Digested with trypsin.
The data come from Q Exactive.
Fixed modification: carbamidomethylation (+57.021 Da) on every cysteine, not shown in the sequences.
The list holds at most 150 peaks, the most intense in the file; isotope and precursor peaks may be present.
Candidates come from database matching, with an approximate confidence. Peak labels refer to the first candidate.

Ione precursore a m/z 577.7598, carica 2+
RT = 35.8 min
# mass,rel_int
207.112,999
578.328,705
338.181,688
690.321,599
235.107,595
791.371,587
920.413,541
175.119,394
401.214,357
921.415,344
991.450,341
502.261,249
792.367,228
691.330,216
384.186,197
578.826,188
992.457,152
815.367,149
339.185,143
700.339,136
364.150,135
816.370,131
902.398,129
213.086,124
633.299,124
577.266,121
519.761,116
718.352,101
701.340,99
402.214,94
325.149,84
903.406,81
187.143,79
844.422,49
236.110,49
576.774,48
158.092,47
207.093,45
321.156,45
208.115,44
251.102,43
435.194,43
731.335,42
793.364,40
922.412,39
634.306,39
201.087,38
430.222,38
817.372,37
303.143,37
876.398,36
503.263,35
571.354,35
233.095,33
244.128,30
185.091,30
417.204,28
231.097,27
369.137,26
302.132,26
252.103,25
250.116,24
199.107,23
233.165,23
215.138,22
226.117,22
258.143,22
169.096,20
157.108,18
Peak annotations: 175.12 y1, 401.21 y3, 502.26 y4, 633.30 y5, 690.32 y6, 791.37 y7, 920.41 y8, 991.45 y9, 235.11 b2, 364.15 b3, 157.11 y1-H2O, 158.09 y1-NH3, 384.19 y3-NH3, 902.40 y8-H2O, 207.11 a2, 199.11 internal TP, 201.09 internal AE, 213.09 internal ET-H2O, 231.10 internal ET, 233.10 internal MT, 302.13 internal AET, 208.12 a2 13C, 236.11 b2 13C, 402.21 y3 13C, 503.26 y4 13C, 634.31 y5 13C, 691.33 y6 13C, 903.41 y8-H2O 13C, 921.42 y8 13C, 922.41 y8 13C2, 992.46 y9 13C
Match: YAETGMTPER
P(correct): 0.99
PTMs: none
Elemental formula: C48H75N13O18S
Share of listed intensity explained: 64%
Backbone bonds with an ion: 8 of 9
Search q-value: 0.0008
Measured neutral mass: 1153.505 Da
Residues the ladder does not order: P8-E9